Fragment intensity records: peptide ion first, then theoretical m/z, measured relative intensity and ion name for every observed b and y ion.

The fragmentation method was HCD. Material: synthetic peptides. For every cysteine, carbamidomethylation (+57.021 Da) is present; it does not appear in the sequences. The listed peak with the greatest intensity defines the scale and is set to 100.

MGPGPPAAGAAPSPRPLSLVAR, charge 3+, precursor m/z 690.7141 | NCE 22
(286.122,11) b3,(343.143,44) b4
(440.196,17) b5,(596.862,6) y11(2+)
(608.286,6) b7,(679.323,11) b8
(696.410,28) y14(2+),(731.928,28) y15(2+)
(815.973,44) y17(2+),(864.499,100) y18(2+)
(893.010,33) y19(2+),(941.536,6) y20(2+)
(970.047,11) y21(2+)

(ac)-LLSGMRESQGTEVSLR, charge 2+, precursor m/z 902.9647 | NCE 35
(175.119,100) y1,(269.186,47) b2
(288.203,11) y2,(356.218,9) b3
(375.235,21) y3,(413.239,13) b4
(474.303,64) y4,(551.271,2) b10(2+)
(601.795,3) b11(2+),(603.346,10) y5
(631.328,5) y11(2+),(696.849,3) y12(2+)
(700.381,14) b6,(704.394,7) y6
(725.359,10) y13(2+),(761.415,31) y7
(768.875,6) y14(2+),(825.417,8) y15(2+)
(829.424,12) b7,(889.474,18) y8
(916.456,9) b8,(976.506,43) y9
(1044.514,15) b9,(1101.536,11) b10
(1105.548,35) y10,(1202.583,10) b11
(1331.626,46) b12,(1430.694,11) b13
(1517.726,7) b14,(1630.811,8) b15

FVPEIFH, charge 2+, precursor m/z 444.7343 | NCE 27
(156.077,24) y1,(247.144,17) b2
(303.145,28) y2,(321.666,100) y5(2+)
(416.229,15) y3,(545.272,13) y4
(642.325,64) y5

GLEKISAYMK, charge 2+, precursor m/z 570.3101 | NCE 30
(147.113,61) y1,(171.113,59) b2
(278.153,46) y2,(300.155,14) b3
(420.736,23) y7(2+),(428.250,10) b4
(441.217,16) y3,(485.257,37) y8(2+)
(512.254,15) y4,(541.334,29) b5
(541.799,13) y9(2+),(599.286,81) y5
(628.366,8) b6,(699.404,24) b7
(712.370,100) y6,(840.465,62) y7
(862.467,42) b8,(969.507,57) y8
(993.507,22) b9

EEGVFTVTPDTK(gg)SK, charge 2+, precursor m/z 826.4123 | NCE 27
(147.113,1) y1,(234.145,4) y2
(259.092,8) b2,(316.114,22) b3
(415.182,20) b4,(476.283,5) y3
(562.251,6) b5,(577.330,12) y4
(619.325,4) y10(2+),(663.298,7) b6
(692.357,4) y5,(697.370,2) y12(2+)
(762.367,6) b7,(789.410,83) y6
(863.415,3) b8,(890.458,100) y7
(989.526,41) y8,(1090.574,64) y9
(1237.642,77) y10,(1336.711,2) y11
(1393.732,5) y12,(1418.680,1) b12

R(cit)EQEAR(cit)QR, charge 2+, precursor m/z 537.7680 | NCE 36
(175.119,70) y1,(287.135,27) b2
(303.178,72) y2,(394.704,21) y6(2+)
(460.263,19) y3,(531.300,100) y4
(660.342,76) y5,(788.401,75) y6

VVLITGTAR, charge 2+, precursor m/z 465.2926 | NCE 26
(199.144,48) b2,(312.228,23) b3
(366.224,5) y7(2+),(404.225,14) y4
(415.758,1) y8(2+),(425.312,3) b4
(505.273,61) y5,(526.360,2) b5
(618.357,43) y6,(731.441,100) y7
(830.509,5) y8

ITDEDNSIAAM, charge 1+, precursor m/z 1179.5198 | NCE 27
(459.209,15) b4,(574.235,37) b5
(688.278,33) b6,(775.310,100) b7
(888.395,36) b8,(959.432,32) b9
(1030.469,13) b10

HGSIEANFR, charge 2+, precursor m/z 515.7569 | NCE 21
(175.119,2) y1,(195.088,76) b2
(282.120,22) b3,(322.187,2) y2
(395.204,16) b4,(524.246,20) b5
(595.283,2) b6,(636.310,24) y5
(749.394,28) y6,(836.426,74) y7
(856.395,4) b8,(893.448,100) y8

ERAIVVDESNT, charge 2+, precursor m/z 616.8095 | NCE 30
(120.066,28) y1,(234.108,23) y2
(321.140,7) y3,(357.188,8) b3
(392.222,11) b7(2+),(450.183,7) y4
(470.272,48) b4,(500.259,7) b9(2+)
(557.280,10) b10(2+),(569.341,66) b5
(668.409,100) b6,(783.436,78) b7
(912.479,92) b8,(999.511,82) b9
(1113.553,21) b10

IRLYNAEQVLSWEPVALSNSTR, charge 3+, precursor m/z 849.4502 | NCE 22
(175.119,2) y1,(270.192,1) b2
(430.735,1) b7(2+),(472.762,36) y9(2+)
(477.242,5) y4,(494.764,8) b8(2+)
(537.283,3) y10(2+),(544.298,11) b9(2+)
(564.274,15) y5,(600.840,4) b10(2+)
(630.323,2) y11(2+),(644.356,9) b11(2+)
(673.839,1) y12(2+),(677.358,11) y6
(730.381,2) y13(2+),(737.396,5) b12(2+)
(748.395,13) y7,(779.915,1) y14(2+)
(801.917,14) b13(2+),(847.463,4) y8
(850.444,100) b14(2+),(860.462,4) b7
(935.497,1) b16(2+),(944.516,97) y9
(988.521,8) b8,(992.039,1) b17(2+)
(1073.559,18) y10,(1087.589,14) b9
(1200.674,13) b10,(1259.638,9) y11
(1287.706,10) b11,(1346.670,11) y12
(1459.754,2) y13,(1473.785,5) b12
(1602.828,11) b13

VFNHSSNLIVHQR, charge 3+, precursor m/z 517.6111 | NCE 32
(175.119,12) y1,(220.622,15) y3(2+)
(247.144,7) b2,(270.156,11) y4(2+)
(303.178,13) y2,(326.698,5) y5(2+)
(383.240,2) y6(2+),(393.680,4) b7(2+)
(440.236,50) y3,(450.222,6) b8(2+)
(483.778,2) y8(2+),(498.246,3) b4
(527.294,7) y9(2+),(539.305,100) y4
(585.278,3) b5,(595.823,12) y10(2+)
(652.389,29) y5,(652.845,12) y11(2+)
(726.379,5) y12(2+),(765.473,4) y6
(786.353,26) b7,(879.516,2) y7
(899.437,35) b8,(966.548,5) y8
(1012.521,6) b9,(1053.580,8) y9
(1111.589,1) b10

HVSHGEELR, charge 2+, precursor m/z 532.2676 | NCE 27
(175.119,4) y1,(237.135,62) b2
(288.203,16) y2,(324.167,6) b3
(370.688,2) y6(2+),(414.204,4) y7(2+)
(417.246,2) y3,(461.226,2) b4
(463.738,15) y8(2+),(603.310,8) y5
(647.290,1) b6,(740.369,9) y6
(776.332,10) b7,(827.401,100) y7
(889.416,2) b8,(926.469,12) y8

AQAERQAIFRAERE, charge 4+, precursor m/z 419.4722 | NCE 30
(148.060,2) y1,(200.103,8) b2
(404.209,4) y6(2+),(425.902,6) y10(3+)
(460.751,2) y7(2+),(468.916,7) y11(3+)
(492.595,100) y12(3+),(496.270,3) y8(2+)
(504.241,2) y4,(535.281,27) y13(3+)
(560.299,4) y9(2+)